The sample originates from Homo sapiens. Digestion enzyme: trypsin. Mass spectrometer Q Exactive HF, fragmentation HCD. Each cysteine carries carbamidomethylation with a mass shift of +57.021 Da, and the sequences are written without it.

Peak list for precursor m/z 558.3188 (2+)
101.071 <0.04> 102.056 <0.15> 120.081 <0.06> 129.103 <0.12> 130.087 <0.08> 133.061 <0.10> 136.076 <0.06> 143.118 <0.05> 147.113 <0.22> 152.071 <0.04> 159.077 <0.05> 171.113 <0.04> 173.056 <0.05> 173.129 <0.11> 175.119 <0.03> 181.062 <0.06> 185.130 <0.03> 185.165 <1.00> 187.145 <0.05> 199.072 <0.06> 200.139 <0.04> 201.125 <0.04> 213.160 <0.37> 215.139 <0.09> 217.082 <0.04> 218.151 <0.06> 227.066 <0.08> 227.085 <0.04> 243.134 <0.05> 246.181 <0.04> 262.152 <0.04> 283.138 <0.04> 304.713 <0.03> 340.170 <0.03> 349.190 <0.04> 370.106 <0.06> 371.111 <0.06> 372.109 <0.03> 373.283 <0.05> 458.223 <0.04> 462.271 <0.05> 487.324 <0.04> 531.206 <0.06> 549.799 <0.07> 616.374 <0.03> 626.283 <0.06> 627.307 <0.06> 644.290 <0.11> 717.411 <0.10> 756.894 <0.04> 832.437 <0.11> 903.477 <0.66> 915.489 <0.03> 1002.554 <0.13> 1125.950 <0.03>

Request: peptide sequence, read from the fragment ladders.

Given a precursor m/z of 558.3188 and a charge of 2+, the neutral mass equals 1114.623 Da.

y-ion ladder, read starting at the C-terminus, from H2O plus a proton (19.018):
y1 147.113: +128.095 = K
y3 373.283: +226.170 = a gap consistent with L/I + L/I
y4 487.324: +114.041 = N
y5 616.374: +129.050 = E
y6 717.411: +101.037 = T
y7 832.437: +115.026 = D
y8 903.477: +71.040 = A
y9 1002.554: +99.077 = V
From the end of the y ladder to the whole peptide (MH+): 113.08 = L/I

These singly charged ions give only part of the sequence: LVADTEN<gap 226.170>K. Each L may be isoleucine.

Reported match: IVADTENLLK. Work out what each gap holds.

226.170 Da is LL, whose residues add up to 226.168.
Whole peptide: calculated 1114.623 Da, measured 1114.623.

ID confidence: 99%
Ions assigned:
m/z 147.113: y1
m/z 373.283: y3
m/z 487.324: y4
m/z 616.374: y5
m/z 717.411: y6
m/z 832.437: y7
m/z 903.477: y8
m/z 1002.554: y9
m/z 213.160: b2
m/z 129.103: y1-H2O
m/z 130.087: y1-NH3
m/z 185.165: a2
m/z 549.799: precursor-NH3^2
m/z 143.118: internal-VA-CO
m/z 171.113: internal-VA
m/z 199.072: internal-DT-H2O
m/z 217.082: internal-DT
m/z 458.223: internal-TENL
m/z 102.056: immonium E